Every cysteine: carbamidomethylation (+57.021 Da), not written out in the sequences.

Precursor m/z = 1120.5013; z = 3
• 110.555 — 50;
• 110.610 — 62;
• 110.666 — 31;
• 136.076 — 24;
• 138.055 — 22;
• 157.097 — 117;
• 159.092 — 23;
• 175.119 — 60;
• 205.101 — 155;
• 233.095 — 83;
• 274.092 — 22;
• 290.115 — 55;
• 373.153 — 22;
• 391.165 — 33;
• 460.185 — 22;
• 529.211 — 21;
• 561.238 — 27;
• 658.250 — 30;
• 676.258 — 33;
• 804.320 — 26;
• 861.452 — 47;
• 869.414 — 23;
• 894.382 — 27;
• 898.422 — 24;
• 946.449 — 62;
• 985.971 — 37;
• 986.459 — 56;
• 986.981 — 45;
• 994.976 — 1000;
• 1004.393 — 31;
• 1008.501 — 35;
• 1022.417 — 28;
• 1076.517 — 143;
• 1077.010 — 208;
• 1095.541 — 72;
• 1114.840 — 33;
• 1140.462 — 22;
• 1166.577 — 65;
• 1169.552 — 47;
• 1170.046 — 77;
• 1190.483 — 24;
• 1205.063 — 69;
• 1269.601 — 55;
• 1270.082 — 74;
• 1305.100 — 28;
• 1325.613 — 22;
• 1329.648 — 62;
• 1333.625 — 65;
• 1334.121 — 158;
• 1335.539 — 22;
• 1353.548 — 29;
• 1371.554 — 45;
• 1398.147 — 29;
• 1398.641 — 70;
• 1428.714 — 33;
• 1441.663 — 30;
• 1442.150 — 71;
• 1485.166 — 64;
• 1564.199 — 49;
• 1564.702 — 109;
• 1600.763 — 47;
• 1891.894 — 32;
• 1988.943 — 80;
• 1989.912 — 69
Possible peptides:
1) TMGTSSEGAEAWYPPGHGDVYASFSNSGLLDR (0.99)
Mods: none; Formula: C146H211N39O51S; Error: -0.5 ppm; Bond coverage: 22 of 31; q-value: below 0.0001; Order not shown by the fragments: T1-M2, P15-G16, G18-D19, S25-D31
Matched peaks:
• 110.555 — 50 [?];
• 110.610 — 62 [?];
• 110.666 — 31 [?];
• 136.076 — 24 [imm(Y)];
• 138.055 — 22 [?];
• 157.097 — 117 [?];
• 159.092 — 23 [imm(W)];
• 175.119 — 60 [y(1)];
• 205.101 — 155 [a(2)];
• 233.095 — 83 [b(2)];
• 274.092 — 22 [?];
• 290.115 — 55 [b(3)];
• 373.153 — 22 [b(4)-H2O];
• 391.165 — 33 [b(4)];
• 460.185 — 22 [b(5)-H2O];
• 529.211 — 21 [?];
• 561.238 — 27 [int(PPGHGD)];
• 658.250 — 30 [?];
• 676.258 — 33 [b(7)-H2O];
• 804.320 — 26 [b(9)-H2O];
• 861.452 — 47 [y(8)];
• 869.414 — 23 [y(16)^2];
• 894.382 — 27 [?];
• 898.422 — 24 [?];
• 946.449 — 62 [y(18)^2];
• 985.971 — 37 [y(19)-H2O^2];
• 986.459 — 56 [y(19)-NH3^2];
• 986.981 — 45 [?];
• 994.976 — 1000 [y(19)^2];
• 1004.393 — 31 [b(11)-H2O];
• 1008.501 — 35 [y(9)];
• 1022.417 — 28 [b(11)];
• 1076.517 — 143 [y(20)^2];
• 1077.010 — 208 [y(20)^2+i];
• 1095.541 — 72 [y(10)];
• 1114.840 — 33 [prec-NH3^3];
• 1140.462 — 22 [?];
• 1166.577 — 65 [y(11)];
• 1169.552 — 47 [y(21)^2];
• 1170.046 — 77 [y(21)^2+i];
• 1190.483 — 24 [b(12)-H2O];
• 1205.063 — 69 [y(22)^2];
• 1269.601 — 55 [y(23)^2];
• 1270.082 — 74 [?];
• 1305.100 — 28 [y(24)^2];
• 1325.613 — 22 [?];
• 1329.648 — 62 [y(12)];
• 1333.625 — 65 [y(25)^2];
• 1334.121 — 158 [y(25)^2+i];
• 1335.539 — 22 [?];
• 1353.548 — 29 [b(13)-H2O];
• 1371.554 — 45 [b(13)];
• 1398.147 — 29 [y(26)^2];
• 1398.641 — 70 [y(26)^2+i];
• 1428.714 — 33 [y(13)];
• 1441.663 — 30 [y(27)^2];
• 1442.150 — 71 [?];
• 1485.166 — 64 [y(28)^2];
• 1564.199 — 49 [y(30)^2];
• 1564.702 — 109 [y(30)^2+i];
• 1600.763 — 47 [y(15)];
• 1891.894 — 32 [y(18)];
• 1988.943 — 80 [y(19)];
• 1989.912 — 69 [?]

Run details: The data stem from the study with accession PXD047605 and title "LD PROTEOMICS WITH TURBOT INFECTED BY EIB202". Organism: Scophthalmus maximus. Sample details: material: liver lipid droplets; time: 48 hours post-injection; treatment: PBS injection (control). The peptides result from digestion with trypsin. Instrument: Q Exactive HF, HCD.